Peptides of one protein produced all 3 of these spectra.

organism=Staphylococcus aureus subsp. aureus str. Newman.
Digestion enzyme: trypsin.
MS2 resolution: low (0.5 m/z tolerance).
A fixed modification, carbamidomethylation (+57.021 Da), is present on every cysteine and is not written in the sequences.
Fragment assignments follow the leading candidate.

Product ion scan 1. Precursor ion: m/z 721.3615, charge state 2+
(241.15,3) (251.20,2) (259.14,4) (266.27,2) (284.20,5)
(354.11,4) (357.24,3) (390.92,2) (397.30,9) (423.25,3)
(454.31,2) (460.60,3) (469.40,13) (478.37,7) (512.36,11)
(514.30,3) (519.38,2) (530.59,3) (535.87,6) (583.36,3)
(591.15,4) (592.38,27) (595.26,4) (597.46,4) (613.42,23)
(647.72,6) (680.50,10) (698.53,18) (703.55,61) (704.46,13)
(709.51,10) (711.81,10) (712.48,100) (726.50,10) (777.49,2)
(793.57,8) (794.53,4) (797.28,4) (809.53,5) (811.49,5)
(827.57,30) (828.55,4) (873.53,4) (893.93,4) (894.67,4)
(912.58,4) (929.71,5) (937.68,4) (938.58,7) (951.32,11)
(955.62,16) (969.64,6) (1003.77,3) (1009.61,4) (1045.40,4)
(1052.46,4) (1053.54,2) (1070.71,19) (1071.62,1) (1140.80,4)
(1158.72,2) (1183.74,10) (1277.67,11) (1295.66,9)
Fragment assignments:
| m/z | ion |
|---|---|
| 284.20 | y2 +HK |
| 397.30 | y3 +L |
| 512.36 | y4 +D |
| 613.42 | y5 +T |
| 726.50 | y6 +L |
| 827.57 | y7 +T |
| 955.62 | y8 +Q |
| 478.37 | y8++ |
| 1070.71 | y9 +D |
| 535.87 | y9++ |
| 1183.74 | y10 +L |
| 592.38 | y10++ |
| 259.14 | b2 +EE |
| 1045.40 | b9 |
| 1158.72 | b10 +L |
| 1295.66 | b11 +H |
| 266.27 | y2-H2O |
| 709.51 | y6-NH3 |
| 809.53 | y7-H2O |
| 937.68 | y8-H2O |
| 938.58 | y8-NH3 |
| 241.15 | b2-H2O |
| 597.46 | b5-H2O |
| 698.53 | b6-H2O |
| 811.49 | b7-H2O |
| 912.58 | b8-H2O |
| 1277.67 | b11-H2O |
| 469.40 | b4-H2O or y8-H2O++ |
| 712.48 | precursor-H2O++ |
| 828.55 | y7 M+1 |
| 1071.62 | y9 M+1 |
Best match: EELDQTLTDLHK
Probability correct: 99%

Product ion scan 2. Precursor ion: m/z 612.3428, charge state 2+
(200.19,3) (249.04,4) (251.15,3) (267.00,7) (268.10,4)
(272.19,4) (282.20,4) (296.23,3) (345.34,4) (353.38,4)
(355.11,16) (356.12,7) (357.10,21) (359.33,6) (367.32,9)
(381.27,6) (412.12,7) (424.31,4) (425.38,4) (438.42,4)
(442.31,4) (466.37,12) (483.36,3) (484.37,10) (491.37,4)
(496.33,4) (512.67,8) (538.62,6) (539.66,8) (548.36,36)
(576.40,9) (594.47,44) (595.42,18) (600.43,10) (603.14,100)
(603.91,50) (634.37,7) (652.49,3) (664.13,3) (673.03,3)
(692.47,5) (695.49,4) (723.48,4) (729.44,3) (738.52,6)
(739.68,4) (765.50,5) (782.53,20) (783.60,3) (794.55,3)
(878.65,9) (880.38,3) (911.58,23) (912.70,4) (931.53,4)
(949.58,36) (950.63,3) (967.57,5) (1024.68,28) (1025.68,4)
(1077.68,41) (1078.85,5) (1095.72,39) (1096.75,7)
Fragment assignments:
| m/z | ion |
|---|---|
| 695.49 | y5 |
| 782.53 | y6 +S |
| 911.58 | y7 +E |
| 1024.68 | y8 +I |
| 1095.72 | y9 +A |
| 548.36 | y9++ |
| 200.19 | b2 +KA |
| 442.31 | b4 +IE |
| 692.47 | b6 +SY |
| 878.65 | b7 +W |
| 949.58 | b8 +A |
| 1077.68 | b9 +K |
| 765.50 | y6-NH3 |
| 296.23 | b3-NH3 |
| 424.31 | b4-H2O |
| 425.38 | b4-NH3 |
| 931.53 | b8-H2O |
| 466.37 | b8-H2O++ |
| 603.14 | precursor-H2O++ |
| 783.60 | y6 M+1 |
| 912.70 | y7 M+1 |
| 950.63 | b8 M+1 |
| 1025.68 | y8 M+1 |
| 1078.85 | b9 M+1 |
| 1096.75 | y9 M+1 |
Best match: KAIESYWAKK
Probability correct: 99%

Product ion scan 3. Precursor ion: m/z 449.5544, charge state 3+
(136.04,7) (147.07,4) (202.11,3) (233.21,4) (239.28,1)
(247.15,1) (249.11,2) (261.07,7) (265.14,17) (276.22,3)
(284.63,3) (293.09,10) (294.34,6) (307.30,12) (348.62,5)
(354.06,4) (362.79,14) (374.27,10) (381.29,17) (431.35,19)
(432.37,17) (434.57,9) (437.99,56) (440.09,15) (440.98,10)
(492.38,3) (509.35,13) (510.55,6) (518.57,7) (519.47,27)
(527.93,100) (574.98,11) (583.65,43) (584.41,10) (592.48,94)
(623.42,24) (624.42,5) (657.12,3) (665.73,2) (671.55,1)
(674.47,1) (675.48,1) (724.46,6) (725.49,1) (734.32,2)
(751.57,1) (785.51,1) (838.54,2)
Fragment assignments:
| m/z | ion |
|---|---|
| 294.34 | y2 +FK |
| 381.29 | y3 +S |
| 509.35 | y4 +Q |
| 623.42 | y5 +N |
| 527.93 | y8++ +RFQ |
| 592.48 | y9++ +E |
| 293.09 | b2 +YE |
| 724.46 | b5 +RFQ |
| 362.79 | b5++ |
| 838.54 | b6 +N |
| 276.22 | y2-H2O |
| 492.38 | y4-NH3 |
| 583.65 | y9-H2O++ |
| 431.35 | b3-H2O |
| 265.14 | a2 |
| 624.42 | y5 M+1 |
| 725.49 | b5 M+1 |
Best match: YERFQNQSFK
Probability correct: 99%

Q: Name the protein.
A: 5-methyltetrahydropteroyltriglutamate--homocysteine methyltransferase (metE, A6QE38).

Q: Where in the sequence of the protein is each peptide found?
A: KAIESYWAKK (22-31), EELDQTLTDLHK (35-46), YERFQNQSFK (373-382).

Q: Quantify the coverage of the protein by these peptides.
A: 4% (32 of 742 residues).